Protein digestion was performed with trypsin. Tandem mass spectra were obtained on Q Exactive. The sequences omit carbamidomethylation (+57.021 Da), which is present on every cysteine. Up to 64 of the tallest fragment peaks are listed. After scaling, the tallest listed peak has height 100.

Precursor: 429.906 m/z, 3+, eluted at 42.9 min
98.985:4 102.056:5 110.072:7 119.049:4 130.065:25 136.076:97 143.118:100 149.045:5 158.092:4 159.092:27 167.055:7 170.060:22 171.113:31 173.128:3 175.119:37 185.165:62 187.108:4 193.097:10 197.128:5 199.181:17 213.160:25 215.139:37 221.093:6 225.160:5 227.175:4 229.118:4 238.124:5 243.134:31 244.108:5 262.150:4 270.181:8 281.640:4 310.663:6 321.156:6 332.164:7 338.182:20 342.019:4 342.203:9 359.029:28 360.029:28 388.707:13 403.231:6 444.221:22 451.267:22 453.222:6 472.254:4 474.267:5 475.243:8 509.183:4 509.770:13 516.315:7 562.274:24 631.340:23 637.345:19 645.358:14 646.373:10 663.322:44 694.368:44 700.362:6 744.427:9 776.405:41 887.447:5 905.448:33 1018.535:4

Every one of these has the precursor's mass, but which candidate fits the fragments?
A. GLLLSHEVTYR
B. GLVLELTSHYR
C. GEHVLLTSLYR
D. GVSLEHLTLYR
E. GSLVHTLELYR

B, i.e. GLVLELTSHYR. Tally of matched b and y ions: 3 for A, 15 for B, 3 for C, 3 for D and 3 for E.

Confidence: 99%
Identified fragments: 175.119 -> y1, 338.182 -> y2, 475.243 -> y3, 238.124 -> y3^2, 562.274 -> y4, 281.640 -> y4^2, 663.322 -> y5, 332.164 -> y5^2, 776.405 -> y6, 388.707 -> y6^2, 905.448 -> y7, 1018.535 -> y8, 509.770 -> y8^2, 171.113 -> b2, 270.181 -> b3, 158.092 -> y1-NH3, 321.156 -> y2-NH3, 444.221 -> y7-H2O^2, 143.118 -> a2, 185.165 -> int(LV-CO), 197.128 -> int(LT-H2O), 213.160 -> int(LV), 215.139 -> int(LT), 243.134 -> int(LE), 102.056 -> E immonium, 110.072 -> H immonium, 136.076 -> Y immonium
Another precursor seems to contribute: LLDLVER, 2+, precursor 429.26. Ions: 227.175 -> b2, 342.203 -> b3, 403.231 -> y3, 516.315 -> y4, 631.340 -> y5, 744.427 -> y6